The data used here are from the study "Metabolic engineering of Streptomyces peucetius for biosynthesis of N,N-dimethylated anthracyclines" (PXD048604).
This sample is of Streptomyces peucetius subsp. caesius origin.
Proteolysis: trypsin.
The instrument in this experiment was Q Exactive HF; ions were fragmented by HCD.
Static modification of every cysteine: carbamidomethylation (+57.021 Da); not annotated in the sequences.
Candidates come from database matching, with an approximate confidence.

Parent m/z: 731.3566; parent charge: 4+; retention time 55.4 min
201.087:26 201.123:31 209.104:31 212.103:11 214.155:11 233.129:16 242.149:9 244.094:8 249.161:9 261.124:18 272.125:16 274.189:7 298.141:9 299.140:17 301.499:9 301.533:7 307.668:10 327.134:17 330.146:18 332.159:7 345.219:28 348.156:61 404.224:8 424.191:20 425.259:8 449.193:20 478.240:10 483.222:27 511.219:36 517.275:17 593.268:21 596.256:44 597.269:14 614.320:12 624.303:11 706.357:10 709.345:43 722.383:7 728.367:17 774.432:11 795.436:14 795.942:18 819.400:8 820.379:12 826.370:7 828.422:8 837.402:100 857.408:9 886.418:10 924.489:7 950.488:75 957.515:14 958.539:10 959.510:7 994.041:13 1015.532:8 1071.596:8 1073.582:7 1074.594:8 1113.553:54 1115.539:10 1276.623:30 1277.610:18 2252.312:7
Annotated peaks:
274.189 y2+
345.219 y3+
517.275 y5+
614.320 y6+
307.668 y6++
728.367 y8+
857.408 y9+
950.488 y17++
1115.539 y11-H2O+
886.418 b16-H2O++
201.123 a2+
Interpretation: EVASASHPDEDRPWLVYLEGGPGN[Deamidated]AVR (probable)
Formula: C128H192N36O43
Calculated mass: 2921.3944 Da
Error: +1.0 ppm
Intensity explained: 19%
Bond coverage: 7 of 26
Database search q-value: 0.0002
Measured neutral mass: 2921.397 Da